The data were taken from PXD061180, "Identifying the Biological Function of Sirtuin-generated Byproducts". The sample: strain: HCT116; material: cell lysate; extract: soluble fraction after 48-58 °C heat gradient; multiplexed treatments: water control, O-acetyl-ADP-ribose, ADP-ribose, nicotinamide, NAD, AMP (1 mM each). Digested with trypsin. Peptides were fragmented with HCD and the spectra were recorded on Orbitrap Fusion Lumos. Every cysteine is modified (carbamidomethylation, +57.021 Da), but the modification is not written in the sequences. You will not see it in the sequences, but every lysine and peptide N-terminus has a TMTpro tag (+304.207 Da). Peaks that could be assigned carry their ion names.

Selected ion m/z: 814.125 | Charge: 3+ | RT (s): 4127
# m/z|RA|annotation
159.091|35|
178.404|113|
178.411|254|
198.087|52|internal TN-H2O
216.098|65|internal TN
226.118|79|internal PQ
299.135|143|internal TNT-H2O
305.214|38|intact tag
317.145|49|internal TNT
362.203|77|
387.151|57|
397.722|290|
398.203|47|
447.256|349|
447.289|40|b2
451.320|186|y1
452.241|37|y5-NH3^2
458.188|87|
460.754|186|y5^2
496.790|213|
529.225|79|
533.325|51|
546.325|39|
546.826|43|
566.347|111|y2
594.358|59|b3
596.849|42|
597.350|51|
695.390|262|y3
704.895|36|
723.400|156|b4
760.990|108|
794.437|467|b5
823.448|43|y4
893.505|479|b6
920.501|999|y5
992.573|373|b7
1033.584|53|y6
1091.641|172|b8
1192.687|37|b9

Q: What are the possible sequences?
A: AAFEAVVVTNTIPQEDK (99%)

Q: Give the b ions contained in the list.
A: b2, b3, b4, b5, b6, b7, b8 and b9.

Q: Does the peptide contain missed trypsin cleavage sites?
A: Count: 0.

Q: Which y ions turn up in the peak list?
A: y1, y2, y3, y4, y5 and y6.